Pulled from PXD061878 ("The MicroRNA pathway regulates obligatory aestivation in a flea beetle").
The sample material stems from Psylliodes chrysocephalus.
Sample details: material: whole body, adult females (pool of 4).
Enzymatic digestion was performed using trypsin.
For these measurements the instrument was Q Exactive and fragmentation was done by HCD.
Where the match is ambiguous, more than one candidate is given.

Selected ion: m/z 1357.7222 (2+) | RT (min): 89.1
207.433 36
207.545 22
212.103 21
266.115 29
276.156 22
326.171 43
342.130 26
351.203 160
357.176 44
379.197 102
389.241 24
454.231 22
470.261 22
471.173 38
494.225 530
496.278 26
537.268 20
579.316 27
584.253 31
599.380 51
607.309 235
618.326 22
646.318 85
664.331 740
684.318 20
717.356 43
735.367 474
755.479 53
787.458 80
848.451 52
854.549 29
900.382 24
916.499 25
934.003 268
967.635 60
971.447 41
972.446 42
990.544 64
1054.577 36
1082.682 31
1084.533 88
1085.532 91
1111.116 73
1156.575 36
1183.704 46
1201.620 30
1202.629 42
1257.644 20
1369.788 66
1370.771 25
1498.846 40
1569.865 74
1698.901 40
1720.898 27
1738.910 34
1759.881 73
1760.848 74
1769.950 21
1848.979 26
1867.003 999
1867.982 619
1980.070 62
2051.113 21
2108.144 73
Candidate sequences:
1) (pyro)-QGPIDLGAIPAEAEWTDIVRPIIEK: very high
Modified residues: cyclisation to pyroglutamate on the N-terminus
Chemical formula: C124H196N30O38
Monoisotopic mass: 2713.4327 Da
Error: -1.0 ppm
From protein: Ubiquitin carboxyl-terminal hydrolase (PSYICH_LOCUS2372, A0A9P0CF93)
Neutral mass: 2713.430 Da
Fragment ions:
207.433 36 ?
207.545 22 ?
212.103 21 ?
266.115 29 b3
276.156 22 y2
326.171 43 int. PID
342.130 26 ?
351.203 160 a4
357.176 44 int. DLGA
379.197 102 b4
389.241 24 y3
454.231 22 ?
470.261 22 ?
471.173 38 ?
494.225 530 b5
496.278 26 int. PIDLG
537.268 20 ?
579.316 27 a6
584.253 31 ?
599.380 51 y5
607.309 235 b6
618.326 22 ?
646.318 85 b7-H2O
664.331 740 b7
684.318 20 ?
717.356 43 b8-H2O
735.367 474 b8
755.479 53 y6
787.458 80 ?
848.451 52 b9
854.549 29 y7
900.382 24 ?
916.499 25 ?
934.003 268 y16++
967.635 60 y8
971.447 41 ?
972.446 42 ?
990.544 64 y17++
1054.577 36 y19++
1082.682 31 ?
1084.533 88 ?
1085.532 91 ?
1111.116 73 y20++
1156.575 36 ?
1183.704 46 y10
1201.620 30 ?
1202.629 42 ?
1257.644 20 ?
1369.788 66 y11
1370.771 25 ?
1498.846 40 ?
1569.865 74 y13
1698.901 40 y14
1720.898 27 ?
1738.910 34 ?
1759.881 73 ?
1760.848 74 ?
1769.950 21 y15
1848.979 26 y16-H2O
1867.003 999 y16
1867.982 619 ?
1980.070 62 y17
2051.113 21 y18
2108.144 73 y19